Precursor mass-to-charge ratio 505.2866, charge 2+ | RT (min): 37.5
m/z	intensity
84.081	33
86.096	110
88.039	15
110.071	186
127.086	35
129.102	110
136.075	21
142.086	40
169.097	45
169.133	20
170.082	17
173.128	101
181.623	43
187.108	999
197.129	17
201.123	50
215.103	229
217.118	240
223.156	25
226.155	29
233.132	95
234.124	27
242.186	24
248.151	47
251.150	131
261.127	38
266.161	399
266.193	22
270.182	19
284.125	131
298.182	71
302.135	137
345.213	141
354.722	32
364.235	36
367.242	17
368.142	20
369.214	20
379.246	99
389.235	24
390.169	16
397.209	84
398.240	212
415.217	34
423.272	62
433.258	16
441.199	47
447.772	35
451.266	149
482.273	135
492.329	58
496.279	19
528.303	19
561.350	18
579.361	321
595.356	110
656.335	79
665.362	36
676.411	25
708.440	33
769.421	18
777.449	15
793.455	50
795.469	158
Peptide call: DVSLLHKPT (0.99)
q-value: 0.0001
Source protein: Beta-galactosidase (lacZ, P00722)
Position in protein: 212-220
Taxon: Escherichia coli
Termini: one end was not made by the enzyme
Order not shown by the fragments: P8-T9
Peaks accounted for:
84.081	33	imm(K-NH3)
86.096	110	imm(L/I)
88.039	15	a1+
110.071	186	imm(H)
127.086	35	?
129.102	110	?
136.075	21	?
142.086	40	?
169.097	45	?
169.133	20	?
170.082	17	?
173.128	101	int SL-CO
181.623	43	?
187.108	999	a2+
197.129	17	?
201.123	50	int SL
215.103	229	b2+
217.118	240	y2+
223.156	25	int LH-CO
226.155	29	int KP
233.132	95	?
234.124	27	?
242.186	24	?
248.151	47	?
251.150	131	int LH
261.127	38	?
266.161	399	int HK
266.193	22	?
270.182	19	?
284.125	131	b3-H2O+
298.182	71	y5++
302.135	137	b3+
345.213	141	y3+
354.722	32	y6++
364.235	36	int LLH
367.242	17	?
368.142	20	?
369.214	20	?
379.246	99	int LHK
389.235	24	y7-H2O++
390.169	16	?
397.209	84	b4-H2O+
398.240	212	y7++
415.217	34	b4+
423.272	62	?
433.258	16	?
441.199	47	?
447.772	35	y8++
451.266	149	int SLLH
482.273	135	y4+
492.329	58	int LLHK
496.279	19	precursor-H2O++
528.303	19	b5+
561.350	18	?
579.361	321	?
595.356	110	y5+
656.335	79	?
665.362	36	b6+
676.411	25	?
708.440	33	y6+
769.421	18	?
777.449	15	?
793.455	50	b7+
795.469	158	y7+

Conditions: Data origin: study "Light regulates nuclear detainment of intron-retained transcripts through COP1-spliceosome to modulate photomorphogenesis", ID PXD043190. The sample material stems from Arabidopsis thaliana. The sample: genotype: DCS3 overexpression (HA tag); treatment: immunoprecipitation bait DCS3 (HA tag). Enzyme used for proteolysis: trypsin. Instrument used: Orbitrap Fusion. Fragmentation used: HCD.